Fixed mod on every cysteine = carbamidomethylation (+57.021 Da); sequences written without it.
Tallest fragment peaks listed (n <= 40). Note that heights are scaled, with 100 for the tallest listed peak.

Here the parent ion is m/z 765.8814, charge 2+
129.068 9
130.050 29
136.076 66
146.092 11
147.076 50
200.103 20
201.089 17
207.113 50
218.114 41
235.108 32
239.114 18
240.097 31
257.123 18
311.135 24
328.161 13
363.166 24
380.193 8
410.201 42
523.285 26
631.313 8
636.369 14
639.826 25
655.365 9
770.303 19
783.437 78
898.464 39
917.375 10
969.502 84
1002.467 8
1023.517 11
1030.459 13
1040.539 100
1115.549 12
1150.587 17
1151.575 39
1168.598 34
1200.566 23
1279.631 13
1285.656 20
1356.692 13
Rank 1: YAQQAADFIIGLAQ and a sodium ion in place of a proton (+21.982 Da), position not fixed by the fragments 90%
Peak assignments:
- 130.050: y1-NH3
- 136.076: immonium Y
- 147.076: y1
- 200.103: y2-H2O
- 201.089: y2-NH3
- 207.113: a2
- 218.114: y2
- 235.108: b2
- 257.123: int. QQ
- 328.161: int. AQQ
- 363.166: b3
- 770.303: b7
- 898.464: y8
- 917.375: b8
- 969.502: y9
- 1002.467: a9
- 1023.517: y10-NH3
- 1030.459: b9
- 1040.539: y10
- 1150.587: y11-H2O
- 1151.575: y11-NH3
- 1168.598: y11
- 1200.566: b11
- 1279.631: y12-NH3

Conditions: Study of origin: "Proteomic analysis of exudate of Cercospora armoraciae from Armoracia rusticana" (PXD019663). Sample organism: Cercospora armoraciae. Sample details: material: hyphal exudate droplets; medium: potato dextrose agar; time: 20 days growth. Protease for the digest: trypsin. The peptides were measured on Orbitrap Fusion Lumos.